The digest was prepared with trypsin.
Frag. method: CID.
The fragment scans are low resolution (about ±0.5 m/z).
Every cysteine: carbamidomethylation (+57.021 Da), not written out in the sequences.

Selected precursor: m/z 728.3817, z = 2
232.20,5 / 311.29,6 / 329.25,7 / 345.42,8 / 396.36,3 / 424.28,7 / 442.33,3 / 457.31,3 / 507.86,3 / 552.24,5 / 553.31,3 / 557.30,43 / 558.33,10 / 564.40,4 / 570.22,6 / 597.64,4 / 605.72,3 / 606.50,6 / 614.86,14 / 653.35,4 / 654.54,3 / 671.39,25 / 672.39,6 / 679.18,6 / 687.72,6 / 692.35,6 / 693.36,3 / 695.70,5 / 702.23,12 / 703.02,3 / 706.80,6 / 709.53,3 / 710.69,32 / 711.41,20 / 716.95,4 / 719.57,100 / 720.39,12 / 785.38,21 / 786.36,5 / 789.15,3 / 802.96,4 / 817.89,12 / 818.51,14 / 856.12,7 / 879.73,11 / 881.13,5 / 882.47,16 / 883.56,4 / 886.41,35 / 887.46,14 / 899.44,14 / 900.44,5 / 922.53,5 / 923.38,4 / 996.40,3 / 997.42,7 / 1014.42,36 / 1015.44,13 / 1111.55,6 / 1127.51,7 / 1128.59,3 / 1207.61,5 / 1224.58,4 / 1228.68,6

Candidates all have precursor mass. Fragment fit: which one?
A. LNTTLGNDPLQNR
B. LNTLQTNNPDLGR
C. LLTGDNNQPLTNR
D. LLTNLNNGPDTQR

B fits best. Matched b and y ions by option: 8 for A, 19 for B, 5 for C and 7 for D.

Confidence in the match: 99%
Assigned peaks:
232.20	y2
311.29	b3-H2O
329.25	b3
424.28	b4-H2O
507.86	y9^2
552.24	b5-H2O
557.30	y5
558.33	y5 iso1
564.40	y10^2
570.22	b5
614.86	y11^2
671.39	b6 or y6
719.57	precursor-H2O^2
785.38	y7 or b7
882.47	b8-NH3
883.56	b8-NH3 iso1
886.41	y8
887.46	y8 iso1
899.44	b8
900.44	b8 iso1
997.42	y9-NH3
1014.42	y9
1015.44	y9 iso1
1111.55	b10
1127.51	y10
1128.59	y10 iso1
1207.61	b11-NH3
1224.58	b11
1228.68	y11